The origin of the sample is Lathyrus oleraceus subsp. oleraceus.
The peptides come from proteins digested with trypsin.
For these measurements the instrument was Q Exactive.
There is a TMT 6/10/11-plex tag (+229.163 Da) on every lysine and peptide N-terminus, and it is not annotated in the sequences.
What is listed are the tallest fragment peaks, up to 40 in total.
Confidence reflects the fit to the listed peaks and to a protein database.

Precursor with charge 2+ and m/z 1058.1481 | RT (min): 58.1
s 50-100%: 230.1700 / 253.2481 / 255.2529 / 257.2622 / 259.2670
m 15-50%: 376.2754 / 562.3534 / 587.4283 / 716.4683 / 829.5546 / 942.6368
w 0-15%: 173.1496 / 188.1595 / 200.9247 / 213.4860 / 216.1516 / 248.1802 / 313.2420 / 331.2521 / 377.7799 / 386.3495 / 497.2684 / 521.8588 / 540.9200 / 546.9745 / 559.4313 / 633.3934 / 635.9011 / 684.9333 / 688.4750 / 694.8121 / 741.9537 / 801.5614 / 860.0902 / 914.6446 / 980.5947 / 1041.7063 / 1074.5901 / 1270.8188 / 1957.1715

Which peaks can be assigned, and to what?
376.28,y1
562.35,y2
633.39,y3
1074.59,y8
587.43,b1
716.47,b2
829.55,b3
942.64,b4
1041.71,b5
684.93,b9++
741.95,b10++
559.43,a1
688.48,a2
801.56,a3
914.64,a4
230.17,cleaved tag

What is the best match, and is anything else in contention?
KELLVGGNVNAWK [high, 99%]

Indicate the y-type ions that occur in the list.
y1, y2, y3 and y8.

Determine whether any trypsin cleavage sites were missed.
n = 1; after K1.

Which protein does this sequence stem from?
Phytocyanin domain-containing protein (KIW84_051134, A0A9D4WNC8, Pisum sativum), residues 25 to 37.

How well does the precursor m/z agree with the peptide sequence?
Calc. m/z 1058.1483, error -0.2 ppm.